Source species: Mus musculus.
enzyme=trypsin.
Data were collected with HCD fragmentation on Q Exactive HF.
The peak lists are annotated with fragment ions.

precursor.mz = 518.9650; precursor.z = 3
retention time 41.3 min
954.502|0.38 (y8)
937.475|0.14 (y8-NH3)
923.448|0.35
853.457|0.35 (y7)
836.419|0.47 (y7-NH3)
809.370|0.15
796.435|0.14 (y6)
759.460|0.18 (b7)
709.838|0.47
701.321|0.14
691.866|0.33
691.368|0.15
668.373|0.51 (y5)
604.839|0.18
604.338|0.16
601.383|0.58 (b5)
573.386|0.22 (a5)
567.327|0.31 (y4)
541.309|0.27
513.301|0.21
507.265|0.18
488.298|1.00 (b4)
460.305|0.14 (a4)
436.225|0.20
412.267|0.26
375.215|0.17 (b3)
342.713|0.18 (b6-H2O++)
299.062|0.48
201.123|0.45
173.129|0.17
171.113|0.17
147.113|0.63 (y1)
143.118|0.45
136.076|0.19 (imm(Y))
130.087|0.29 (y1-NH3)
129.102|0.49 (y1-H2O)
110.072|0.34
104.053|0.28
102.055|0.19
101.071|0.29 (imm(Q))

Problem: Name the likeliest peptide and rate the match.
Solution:
- RAFIITGQTYTRK - confident

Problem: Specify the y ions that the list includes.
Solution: y1, y4, y5, y6, y7 and y8.

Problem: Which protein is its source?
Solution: Adenylosuccinate lyase (Adsl, P54822), residues 234 to 246.

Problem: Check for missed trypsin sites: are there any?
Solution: The count is 2, after R1 and R12.

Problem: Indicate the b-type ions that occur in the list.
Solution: b3, b4, b5 and b7.